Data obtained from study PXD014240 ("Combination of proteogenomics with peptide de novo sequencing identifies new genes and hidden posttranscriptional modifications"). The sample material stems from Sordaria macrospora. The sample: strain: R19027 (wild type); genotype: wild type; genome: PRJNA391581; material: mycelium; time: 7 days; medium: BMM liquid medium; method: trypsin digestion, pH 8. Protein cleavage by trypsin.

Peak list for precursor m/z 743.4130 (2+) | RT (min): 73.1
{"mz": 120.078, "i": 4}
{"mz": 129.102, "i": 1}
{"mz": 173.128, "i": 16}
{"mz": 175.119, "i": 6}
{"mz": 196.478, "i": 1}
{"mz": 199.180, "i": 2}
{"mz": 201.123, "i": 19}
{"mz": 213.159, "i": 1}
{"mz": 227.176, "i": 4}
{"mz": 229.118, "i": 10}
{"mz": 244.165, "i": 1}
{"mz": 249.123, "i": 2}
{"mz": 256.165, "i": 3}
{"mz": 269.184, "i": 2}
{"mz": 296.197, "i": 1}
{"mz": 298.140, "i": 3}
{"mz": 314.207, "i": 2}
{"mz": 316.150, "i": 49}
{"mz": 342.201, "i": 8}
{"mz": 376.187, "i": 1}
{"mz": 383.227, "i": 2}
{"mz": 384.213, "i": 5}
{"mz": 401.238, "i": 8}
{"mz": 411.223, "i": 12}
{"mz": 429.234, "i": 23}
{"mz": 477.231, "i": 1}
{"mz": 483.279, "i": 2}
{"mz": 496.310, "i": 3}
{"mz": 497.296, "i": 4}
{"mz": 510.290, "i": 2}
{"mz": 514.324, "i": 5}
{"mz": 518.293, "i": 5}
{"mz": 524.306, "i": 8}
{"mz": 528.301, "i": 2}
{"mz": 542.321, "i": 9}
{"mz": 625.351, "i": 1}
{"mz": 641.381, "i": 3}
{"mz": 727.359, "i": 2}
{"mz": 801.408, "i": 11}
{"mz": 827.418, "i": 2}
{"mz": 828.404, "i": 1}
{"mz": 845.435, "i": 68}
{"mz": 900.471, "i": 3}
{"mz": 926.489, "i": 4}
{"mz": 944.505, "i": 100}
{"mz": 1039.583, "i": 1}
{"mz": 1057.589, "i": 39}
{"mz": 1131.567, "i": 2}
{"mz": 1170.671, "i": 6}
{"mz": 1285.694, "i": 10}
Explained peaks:
  175.119 y1
  518.293 y4
  845.435 y7
  944.505 y8
  1057.589 y9
  1170.671 y10
  1285.694 y11
  201.123 b2
  316.150 b3
  429.234 b4
  542.321 b5
  641.381 b6
  727.359 y6-NH3
  827.418 y7-H2O
  828.404 y7-NH3
  926.489 y8-H2O
  1039.583 y9-H2O
  298.140 b3-H2O
  411.223 b4-H2O
  524.306 b5-H2O
  173.128 a2
  401.238 a4
  514.324 a5
  199.180 internal LL-CO
  213.159 internal LV
  227.176 internal LL
  229.118 internal LD
  296.197 internal LVT-H2O
  314.207 internal LVT
  342.201 internal LDL
Best match: SLDLLVTPELTER [99%]
PTMs: none
Bond coverage: 7 of 12
Protein match: RBR-type E3 ubiquitin transferase (SMACR_05909, A0A8S8ZU33)
Protein positions: 198-210
Precursor neutral mass: 1484.811 Da